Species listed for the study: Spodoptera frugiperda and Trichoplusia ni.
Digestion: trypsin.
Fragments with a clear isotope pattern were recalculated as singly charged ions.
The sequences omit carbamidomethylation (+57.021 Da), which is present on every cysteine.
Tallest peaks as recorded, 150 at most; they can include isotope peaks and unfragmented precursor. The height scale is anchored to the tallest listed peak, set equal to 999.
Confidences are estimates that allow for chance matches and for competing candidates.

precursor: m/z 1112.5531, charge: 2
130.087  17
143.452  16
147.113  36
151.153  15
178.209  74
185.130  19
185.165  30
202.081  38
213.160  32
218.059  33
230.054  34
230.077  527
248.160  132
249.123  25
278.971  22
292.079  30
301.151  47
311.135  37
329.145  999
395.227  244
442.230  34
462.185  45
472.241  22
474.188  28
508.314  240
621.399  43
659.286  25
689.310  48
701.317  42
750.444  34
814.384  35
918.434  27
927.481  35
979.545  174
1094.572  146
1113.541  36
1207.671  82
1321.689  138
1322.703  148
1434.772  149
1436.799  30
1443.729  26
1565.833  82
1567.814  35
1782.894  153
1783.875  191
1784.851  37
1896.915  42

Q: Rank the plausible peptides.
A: NDVIGCMLNLDTQEIIFTK - 99%

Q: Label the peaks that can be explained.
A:
- 130.087: y1-NH3+
- 147.113: y1+
- 185.165: internal VI-CO
- 202.081: a2+
- 213.160: internal VI
- 218.059: internal GC
- 230.077: b2+
- 248.160: y2+
- 249.123: internal FT
- 292.079: internal CM
- 301.151: a3+
- 311.135: b3-H2O+
- 329.145: b3+
- 395.227: y3+
- 442.230: b4+
- 462.185: internal IGCM
- 472.241: internal TQEI
- 508.314: y4+
- 621.399: y5+
- 659.286: b6+
- 750.444: y6+
- 979.545: y8+
- 1094.572: y9+
- 1207.671: y10+
- 1321.689: y11+
- 1322.703: y11+ isotope
- 1434.772: y12+
- 1565.833: y13+
- 1782.894: y15+

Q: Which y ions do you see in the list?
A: y1, y2, y3, y4, y5, y6, y8, y9, y10, y11, y12, y13 and y15.